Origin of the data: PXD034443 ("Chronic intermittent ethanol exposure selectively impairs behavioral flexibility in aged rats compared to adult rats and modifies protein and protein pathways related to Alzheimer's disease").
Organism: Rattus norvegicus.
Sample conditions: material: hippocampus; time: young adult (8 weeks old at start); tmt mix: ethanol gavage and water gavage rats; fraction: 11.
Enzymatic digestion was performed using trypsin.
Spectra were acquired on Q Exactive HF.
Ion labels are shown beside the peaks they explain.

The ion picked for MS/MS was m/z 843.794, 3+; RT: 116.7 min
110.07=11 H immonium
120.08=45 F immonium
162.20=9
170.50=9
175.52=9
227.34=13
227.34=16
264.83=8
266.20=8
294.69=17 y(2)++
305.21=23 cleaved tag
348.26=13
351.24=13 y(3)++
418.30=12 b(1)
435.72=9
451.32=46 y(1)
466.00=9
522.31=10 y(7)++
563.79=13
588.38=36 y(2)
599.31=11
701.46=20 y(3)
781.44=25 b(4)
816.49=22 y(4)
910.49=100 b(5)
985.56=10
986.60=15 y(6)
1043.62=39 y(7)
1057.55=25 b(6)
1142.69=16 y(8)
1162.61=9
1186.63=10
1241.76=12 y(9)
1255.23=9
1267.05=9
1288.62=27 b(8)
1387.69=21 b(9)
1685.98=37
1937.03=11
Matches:
  [TMTpro]-ISFEEFC[Carbamidomethyl]AVVGGLDIHK[TMTpro]	99%
Formula: C103[13C]14H183N23[15N]4O32S | Monoisotopic mass: 2528.3594 Da | Protein's organism: Rattus norvegicus | Precursor neutral mass: 2528.360 Da | Stretches of unproven order: S2-E4, C7-A8, G12-L13